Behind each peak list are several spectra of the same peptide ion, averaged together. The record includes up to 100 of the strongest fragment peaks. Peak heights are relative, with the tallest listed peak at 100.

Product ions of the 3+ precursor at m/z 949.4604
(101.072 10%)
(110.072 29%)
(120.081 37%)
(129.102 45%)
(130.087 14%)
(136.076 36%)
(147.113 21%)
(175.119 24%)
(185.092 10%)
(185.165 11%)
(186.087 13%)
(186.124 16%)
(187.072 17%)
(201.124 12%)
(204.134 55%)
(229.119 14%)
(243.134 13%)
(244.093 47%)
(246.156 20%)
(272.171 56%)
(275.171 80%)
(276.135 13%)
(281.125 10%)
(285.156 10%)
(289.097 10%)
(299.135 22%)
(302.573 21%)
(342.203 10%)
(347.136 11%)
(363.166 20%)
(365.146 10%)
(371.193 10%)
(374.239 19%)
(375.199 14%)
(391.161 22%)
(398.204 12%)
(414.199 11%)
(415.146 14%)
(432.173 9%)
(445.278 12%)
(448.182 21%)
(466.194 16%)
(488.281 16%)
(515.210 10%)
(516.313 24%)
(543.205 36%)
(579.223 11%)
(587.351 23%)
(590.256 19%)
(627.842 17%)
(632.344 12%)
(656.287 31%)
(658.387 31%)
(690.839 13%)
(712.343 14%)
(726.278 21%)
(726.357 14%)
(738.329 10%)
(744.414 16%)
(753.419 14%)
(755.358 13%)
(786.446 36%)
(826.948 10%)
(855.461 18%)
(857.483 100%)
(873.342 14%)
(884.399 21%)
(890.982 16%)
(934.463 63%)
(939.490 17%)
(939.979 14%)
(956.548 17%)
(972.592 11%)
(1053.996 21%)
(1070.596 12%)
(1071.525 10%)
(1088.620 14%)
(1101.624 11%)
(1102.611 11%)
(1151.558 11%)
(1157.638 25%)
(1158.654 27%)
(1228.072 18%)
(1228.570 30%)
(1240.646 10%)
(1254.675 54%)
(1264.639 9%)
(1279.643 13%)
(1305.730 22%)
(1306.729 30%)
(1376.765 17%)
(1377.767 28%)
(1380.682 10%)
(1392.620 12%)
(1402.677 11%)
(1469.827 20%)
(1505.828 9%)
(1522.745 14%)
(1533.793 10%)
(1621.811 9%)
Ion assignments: 175.119 (y1+); 246.156 (y2+); 375.199 (y3+); 488.281 (y4+); 587.351 (y5+); 658.387 (y6+); 786.446 (y7+); 857.483 (y8+); 956.548 (y9+); 1070.596 (y10+); 1157.638 (y11+); 1254.675 (y12+); 627.842 (y12++); 365.146 (b3+); 466.194 (b4+); 726.278 (b6+); 873.342 (b7+); 1392.620 (b11+); 347.136 (b3-H2O+); 448.182 (b4-H2O+); 579.223 (b5-H2O+); 1228.072 (b22-NH3++); 281.125 (int PSN-H2O); 285.156 (int NVA); 299.135 (int PSN); 342.203 (int VIE); 398.204 (int PSNV); 101.072 (immonium Q); 120.081 (immonium F); 136.076 (immonium Y); 1158.654 (y11+ M+1); 1228.570 (b22-NH3++ M+1)
Sequences that fit:
- ASY[Carbamyl]TMEFLKYDEAPSNVAQAVIEAR [0.99]
Elemental formula: C125H192N32O42S
Backbone bonds with an ion: 17 of 24
Order not shown by the fragments: A1-Y3, M5-E6, L8-D11, E12-A13

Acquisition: The sample comes from Escherichia coli. For these spectra the fragmentation method was HCD.